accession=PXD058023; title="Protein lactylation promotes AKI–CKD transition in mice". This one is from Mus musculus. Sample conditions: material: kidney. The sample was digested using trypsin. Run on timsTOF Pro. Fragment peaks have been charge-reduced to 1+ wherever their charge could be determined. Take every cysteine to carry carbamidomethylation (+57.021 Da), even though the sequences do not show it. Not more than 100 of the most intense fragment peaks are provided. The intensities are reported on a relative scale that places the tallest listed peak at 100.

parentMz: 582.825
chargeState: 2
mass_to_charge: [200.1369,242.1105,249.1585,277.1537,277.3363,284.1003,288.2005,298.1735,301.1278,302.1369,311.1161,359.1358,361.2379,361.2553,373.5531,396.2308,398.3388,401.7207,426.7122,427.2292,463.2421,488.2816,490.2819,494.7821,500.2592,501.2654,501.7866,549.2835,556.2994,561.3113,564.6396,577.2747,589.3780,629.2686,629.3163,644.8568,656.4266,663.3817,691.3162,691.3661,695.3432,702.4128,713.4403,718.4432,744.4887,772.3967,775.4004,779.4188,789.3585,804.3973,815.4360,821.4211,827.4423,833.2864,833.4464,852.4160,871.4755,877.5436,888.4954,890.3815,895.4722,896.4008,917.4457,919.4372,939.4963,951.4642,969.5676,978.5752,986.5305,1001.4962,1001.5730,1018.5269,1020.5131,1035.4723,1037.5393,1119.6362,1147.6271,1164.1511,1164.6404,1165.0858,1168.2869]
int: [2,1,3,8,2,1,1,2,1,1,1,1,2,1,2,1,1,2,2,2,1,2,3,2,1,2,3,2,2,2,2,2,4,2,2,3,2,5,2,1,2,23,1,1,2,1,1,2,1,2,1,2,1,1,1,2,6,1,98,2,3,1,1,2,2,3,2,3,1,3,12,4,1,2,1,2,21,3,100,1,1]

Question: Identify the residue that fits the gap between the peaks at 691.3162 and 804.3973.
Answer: They sit 113.0811 apart, and that matches leucine or isoleucine (L/I) (residue mass 113.0841).

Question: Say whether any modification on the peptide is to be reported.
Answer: Yes - hydroxyisobutyrylation on K7.

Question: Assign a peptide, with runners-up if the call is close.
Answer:
- YLWNNIK[+86.0368]K - good
- YLWNNIKK[+86.0368] - speculative

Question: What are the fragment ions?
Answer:
| m/z | ion |
|---|---|
| 361.24 | y(2) |
| 702.41 | y(5) |
| 888.50 | y(6) |
| 1001.57 | y(7) |
| 277.15 | b(2) |
| 577.27 | b(4) |
| 691.32 | b(5) |
| 804.40 | b(6) |
| 1018.53 | b(7) |
| 871.48 | y(6)-NH3 |
| 1001.50 | b(7)-NH3 |
| 501.27 | b(7)-NH3++ |
| 249.16 | a(2) |
| 549.28 | a(4) |
| 1164.64 | precursor |
| 301.13 | WN internal |

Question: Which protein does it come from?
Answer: Calpain small subunit 1 (Capns1, O88456), residues 166 to 173 (not unique: other genes encoding it, 1).

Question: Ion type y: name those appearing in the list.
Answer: y2, y5, y6 and y7.

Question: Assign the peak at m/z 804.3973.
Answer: For m/z 804.3973, the assignment is b(6): the first 6 residues (YLWNNI), charge 1+.